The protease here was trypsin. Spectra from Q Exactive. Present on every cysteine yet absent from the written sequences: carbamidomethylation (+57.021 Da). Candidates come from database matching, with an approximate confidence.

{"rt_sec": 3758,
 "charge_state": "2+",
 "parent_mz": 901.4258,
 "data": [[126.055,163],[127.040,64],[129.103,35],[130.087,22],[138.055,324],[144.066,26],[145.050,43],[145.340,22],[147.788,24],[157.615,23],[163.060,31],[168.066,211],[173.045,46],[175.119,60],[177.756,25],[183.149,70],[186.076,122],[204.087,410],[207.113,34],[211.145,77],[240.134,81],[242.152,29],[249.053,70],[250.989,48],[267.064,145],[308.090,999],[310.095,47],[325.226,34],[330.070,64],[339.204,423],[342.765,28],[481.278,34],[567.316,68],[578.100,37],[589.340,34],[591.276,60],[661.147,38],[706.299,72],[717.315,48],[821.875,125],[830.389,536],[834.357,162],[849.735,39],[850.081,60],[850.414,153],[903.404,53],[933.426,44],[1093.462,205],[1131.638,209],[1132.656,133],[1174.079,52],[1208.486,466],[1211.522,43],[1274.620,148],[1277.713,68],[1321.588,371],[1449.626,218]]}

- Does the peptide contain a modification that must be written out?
  None.

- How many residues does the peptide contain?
  The peptide has 16 residues.

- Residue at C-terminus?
  Arginine (R).

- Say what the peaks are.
  175.119 (y1+); 240.134 (b3+); 339.204 (int(PLQ)); 481.278 (b5+); 567.316 (int(PLQID)); 591.276 (y5+); 706.299 (y6+); 821.875 (y14-NH3++); 830.389 (y14++); 834.357 (y7+); 933.426 (y8+); 1093.462 (y9+); 1208.486 (y10+); 1321.588 (y11+); 1449.626 (y12+)

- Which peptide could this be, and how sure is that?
  1. AAPLQIDCVQDESAER | 99%

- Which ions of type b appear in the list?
  b3 and b5.